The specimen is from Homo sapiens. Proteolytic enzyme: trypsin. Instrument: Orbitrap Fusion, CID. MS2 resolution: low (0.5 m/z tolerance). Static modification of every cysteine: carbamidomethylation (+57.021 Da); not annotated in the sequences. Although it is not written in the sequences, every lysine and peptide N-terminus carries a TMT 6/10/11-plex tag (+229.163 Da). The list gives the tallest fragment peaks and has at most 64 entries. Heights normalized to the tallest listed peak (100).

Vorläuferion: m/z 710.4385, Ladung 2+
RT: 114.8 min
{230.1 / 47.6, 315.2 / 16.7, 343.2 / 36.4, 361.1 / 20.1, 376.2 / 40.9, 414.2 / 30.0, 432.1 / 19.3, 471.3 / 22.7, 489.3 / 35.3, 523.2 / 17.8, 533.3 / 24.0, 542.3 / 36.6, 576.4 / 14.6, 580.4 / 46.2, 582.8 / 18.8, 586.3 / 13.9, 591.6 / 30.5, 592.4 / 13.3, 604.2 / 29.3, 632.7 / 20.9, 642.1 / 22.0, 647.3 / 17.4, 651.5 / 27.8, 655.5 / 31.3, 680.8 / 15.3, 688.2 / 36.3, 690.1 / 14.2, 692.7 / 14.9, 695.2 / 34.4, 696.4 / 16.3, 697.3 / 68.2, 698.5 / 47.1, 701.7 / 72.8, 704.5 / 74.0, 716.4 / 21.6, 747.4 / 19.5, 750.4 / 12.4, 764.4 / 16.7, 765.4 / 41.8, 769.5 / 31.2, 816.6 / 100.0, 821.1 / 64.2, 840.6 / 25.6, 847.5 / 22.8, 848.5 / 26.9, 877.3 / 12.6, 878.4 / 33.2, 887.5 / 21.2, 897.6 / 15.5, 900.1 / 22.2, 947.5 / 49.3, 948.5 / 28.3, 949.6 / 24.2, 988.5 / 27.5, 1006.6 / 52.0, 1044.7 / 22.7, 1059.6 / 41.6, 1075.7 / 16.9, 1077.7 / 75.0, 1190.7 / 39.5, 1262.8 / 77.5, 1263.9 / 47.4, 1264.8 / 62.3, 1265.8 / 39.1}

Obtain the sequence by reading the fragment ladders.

Converting the precursor at m/z 710.4385 (2+) to neutral mass gives 1418.862 Da.

y series, C-terminal residue first, counted from water plus a proton (19.018):
y1 376.2: +357.2 = K(+229.16)
y2 523.2: +147.0 = F
y3 580.4: +57.2 = G
y4 651.5: +71.1 = A
y5 765.4: +113.9 = N
y6 878.4: +113.0 = L/I
y ion 1006.6: +128.2 = a gap that may be Q, or A + G (this step gives no order)
y ion 1077.7: +71.1 = A
What is left from the last y ion to MH+: 342.2 = L/I with the terminal +229.16

Start at 1.007 (a proton) and follow the b series from the N-terminus:
b1 343.2: +342.2 = L/I with the terminal +229.16
b2 414.2: +71.0 = A
b3 471.3: +57.1 = G
b4 542.3: +71.0 = A
b5 655.5: +113.2 = L/I
b6 769.5: +114.0 = N
b7 840.6: +71.1 = A
b8 897.6: +57.0 = G
b9 1044.7: +147.1 = F
Taking water and the last b ion from MH+ leaves 357.2 = K(+229.16)

The peptide in the match is LAGALNAGFK, at 1418.865 Da by calculation. The masses do not tell L from I, so that choice is not read from the ladders.

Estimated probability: 99%
Interpreted peaks: 376.2 [y1], 523.2 [y2], 580.4 [y3], 651.5 [y4], 765.4 [y5], 878.4 [y6], 1006.6 [y8], 1077.7 [y9], 343.2 [b1], 414.2 [b2], 471.3 [b3], 542.3 [b4], 655.5 [b5], 769.5 [b6], 840.6 [b7], 897.6 [b8], 1044.7 [b9], 747.4 [y5-H2O], 988.5 [y8-H2O], 315.2 [a1], 701.7 [p-H2O²⁺]